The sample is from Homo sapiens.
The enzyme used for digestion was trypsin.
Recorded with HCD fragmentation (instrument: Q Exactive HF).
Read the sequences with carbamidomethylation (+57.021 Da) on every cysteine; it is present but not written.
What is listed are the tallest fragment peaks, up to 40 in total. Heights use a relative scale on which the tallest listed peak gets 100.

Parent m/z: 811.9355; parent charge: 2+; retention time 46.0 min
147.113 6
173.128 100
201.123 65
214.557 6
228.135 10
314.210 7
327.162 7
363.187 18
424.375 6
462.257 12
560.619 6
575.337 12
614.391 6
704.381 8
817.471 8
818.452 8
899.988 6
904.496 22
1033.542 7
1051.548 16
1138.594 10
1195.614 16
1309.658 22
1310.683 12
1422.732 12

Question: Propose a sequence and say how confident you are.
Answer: {"TVLNGSFSLELVSEK": 0.99}

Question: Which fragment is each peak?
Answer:
147.113: y1
363.187: y3
462.257: y4
575.337: y5
704.381: y6
817.471: y7
904.496: y8
1051.548: y9
1138.594: y10
1195.614: y11
1309.658: y12
1422.732: y13
201.123: b2
314.210: b3
1033.542: y9-H2O
173.128: a2
228.135: int LN

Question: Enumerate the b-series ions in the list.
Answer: b2 and b3.

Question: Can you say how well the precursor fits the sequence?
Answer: The calculated value is m/z 811.9354, and the resulting error is +0.1 ppm.